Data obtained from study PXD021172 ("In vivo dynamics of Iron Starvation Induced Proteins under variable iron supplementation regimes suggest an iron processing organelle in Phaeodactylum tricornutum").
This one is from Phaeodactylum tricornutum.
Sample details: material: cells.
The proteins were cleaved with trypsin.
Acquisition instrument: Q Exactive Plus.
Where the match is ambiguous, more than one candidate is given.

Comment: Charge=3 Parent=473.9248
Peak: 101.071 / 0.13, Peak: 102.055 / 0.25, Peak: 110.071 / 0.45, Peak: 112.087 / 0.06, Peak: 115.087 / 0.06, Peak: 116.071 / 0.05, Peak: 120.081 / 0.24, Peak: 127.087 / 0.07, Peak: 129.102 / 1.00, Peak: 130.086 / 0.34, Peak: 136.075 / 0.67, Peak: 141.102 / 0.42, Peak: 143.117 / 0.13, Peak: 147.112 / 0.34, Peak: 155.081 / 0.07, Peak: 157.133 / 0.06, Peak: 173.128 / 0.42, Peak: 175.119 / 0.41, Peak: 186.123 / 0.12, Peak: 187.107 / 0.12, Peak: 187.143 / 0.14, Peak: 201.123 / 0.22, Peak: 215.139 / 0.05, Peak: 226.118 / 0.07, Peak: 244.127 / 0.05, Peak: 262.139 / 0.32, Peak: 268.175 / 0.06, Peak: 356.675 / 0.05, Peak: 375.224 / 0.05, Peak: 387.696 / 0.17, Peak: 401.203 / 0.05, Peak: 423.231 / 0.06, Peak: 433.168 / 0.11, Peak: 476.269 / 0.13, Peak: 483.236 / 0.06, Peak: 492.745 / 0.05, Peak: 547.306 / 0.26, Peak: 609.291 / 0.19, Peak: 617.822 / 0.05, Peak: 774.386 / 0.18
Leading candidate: [+57.0215]-KRPGYDVATLDK
How sure: possible, 60%
Other possibilities: K[+57.0215]RPGYDVATLDK (unlikely, 15%); KRPGYD[+57.0215]VATLDK (unlikely, 10%)
Localization is not certain.
Organism: Phaeodactylum tricornutum
Observed mass: 1418.753 Da
Fragment assignments (top candidate):
y1-18 129.102
imm(Y) 136.075
y1-17 130.086
y1 147.112
y2 262.139
y5 547.306
b6 774.386
b6^2 387.696
y4 476.269
b1 186.123
int(PGYD) 433.168
imm(R-17) 112.087
y3 375.224
y11^2 617.822
int(ATLD) 401.203
y2-18 244.127